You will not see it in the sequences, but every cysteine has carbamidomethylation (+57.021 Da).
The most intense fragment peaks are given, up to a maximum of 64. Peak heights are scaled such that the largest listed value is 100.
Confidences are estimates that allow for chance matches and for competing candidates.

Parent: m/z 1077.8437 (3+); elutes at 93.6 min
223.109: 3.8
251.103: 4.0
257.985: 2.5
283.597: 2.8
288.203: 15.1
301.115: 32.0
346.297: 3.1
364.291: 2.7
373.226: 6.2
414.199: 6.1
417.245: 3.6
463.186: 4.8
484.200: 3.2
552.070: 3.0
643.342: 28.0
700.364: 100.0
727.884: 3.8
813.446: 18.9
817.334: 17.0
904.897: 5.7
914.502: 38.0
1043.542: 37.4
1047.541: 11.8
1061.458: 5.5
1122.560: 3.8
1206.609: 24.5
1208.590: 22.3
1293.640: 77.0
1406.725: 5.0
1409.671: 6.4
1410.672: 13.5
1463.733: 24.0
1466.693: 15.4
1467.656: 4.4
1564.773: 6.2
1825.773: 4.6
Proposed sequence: NGELSNSDPFKYNNSTGISYETLGPEELR [near certain, 99%]
Modifications: none | Calculated monoisotopic mass: 3230.5004 Da | Cleavages seen: 16 of 28 | From protein: Ataxin-7-like protein 3 (ATXN7L3, Q14CW9) | Species: Homo sapiens | Measured neutral mass: 3230.509 Da
Peak labels:
223.11	internal SY-CO
251.10	internal SY
288.20	y2+
301.12	b3+
373.23	internal PFK
414.20	b4+
417.25	y3+
484.20	b5-NH3+
643.34	y5+
700.36	y6+
813.45	y7+
817.33	b8+
904.90	b17-NH3++
914.50	y8+
1043.54	y9+
1061.46	b10+
1206.61	y10+
1293.64	y11+
1406.73	y12+
1409.67	y25++
1463.73	y13+
1564.77	y14+
1825.77	b17+

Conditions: Derived from Homo sapiens. The sample was digested using trypsin. Fragmentation | HCD.